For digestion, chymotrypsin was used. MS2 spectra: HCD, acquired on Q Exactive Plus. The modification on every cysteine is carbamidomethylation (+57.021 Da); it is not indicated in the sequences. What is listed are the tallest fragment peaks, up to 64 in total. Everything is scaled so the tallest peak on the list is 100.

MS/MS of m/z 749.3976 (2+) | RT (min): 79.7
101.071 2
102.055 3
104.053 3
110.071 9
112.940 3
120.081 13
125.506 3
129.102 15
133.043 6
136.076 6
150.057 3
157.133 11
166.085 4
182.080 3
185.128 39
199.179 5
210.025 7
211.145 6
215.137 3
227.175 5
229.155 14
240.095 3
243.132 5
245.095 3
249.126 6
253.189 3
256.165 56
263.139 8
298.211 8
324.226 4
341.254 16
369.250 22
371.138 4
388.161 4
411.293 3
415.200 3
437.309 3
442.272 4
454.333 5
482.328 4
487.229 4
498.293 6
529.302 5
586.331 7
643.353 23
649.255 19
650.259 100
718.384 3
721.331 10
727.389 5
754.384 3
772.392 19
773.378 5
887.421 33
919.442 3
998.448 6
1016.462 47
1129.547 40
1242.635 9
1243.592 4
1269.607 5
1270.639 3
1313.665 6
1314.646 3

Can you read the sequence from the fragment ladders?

The precursor at m/z 749.3976 with charge 2+ has a neutral mass of 1496.781 Da.

Beginning at water plus a proton (19.018), read the y ions from the C-terminus:
y2 229.155: +210.137 = perhaps L/I + P (order unknown)
y4 442.272: +213.117 = perhaps G + R, or N + V (order unknown)
y5 529.302: +87.030 = S
y6 586.331: +57.029 = G
y7 643.353: +57.022 = G
y8 772.392: +129.039 = E
y9 887.421: +115.029 = D
y10 1016.462: +129.041 = E
y11 1129.547: +113.085 = L/I
y12 1242.635: +113.088 = L/I
y13 1313.665: +71.030 = A
Step from the last y ion to MH+: 184.12 = perhaps A + L/I (order unknown)

b series, N-terminal end first, starting from the mass of a proton (1.007):
b2 185.128: +184.121 = perhaps A + L/I (order unknown)
b3 256.165: +71.037 = A
b4 369.250: +113.085 = L/I
b5 482.328: +113.078 = L/I

That gives <gap 184.121>ALLEDEGGS<gap 213.117><gap 210.137>; these steps do not settle the rest. Read L as L or I.

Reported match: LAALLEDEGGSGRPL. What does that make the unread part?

184.121 Da is LA, whose residues add up to 184.121.
213.117 Da is GR, whose residues add up to 213.123.
210.137 Da is PL, whose residues add up to 210.137.
Its calculated mass is 1496.783 Da, and the precursor gives 1496.781.

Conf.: secure, 99%
Identified fragments: 102.055 (immonium E); 157.133 (a2); 185.128 (b2); 199.179 (int. LL-CO); 211.145 (y2-H2O); 215.137 (int. LE-CO); 227.175 (int. LL); 229.155 (y2); 243.132 (int. LE); 256.165 (b3); 298.211 (int. ALL); 341.254 (a4); 369.250 (b4); 442.272 (y4); 482.328 (b5); 529.302 (y5); 586.331 (y6); 643.353 (y7); 754.384 (y8-H2O); 772.392 (y8); 887.421 (y9); 998.448 (y10-H2O); 1016.462 (y10); 1129.547 (y11); 1242.635 (y12); 1313.665 (y13)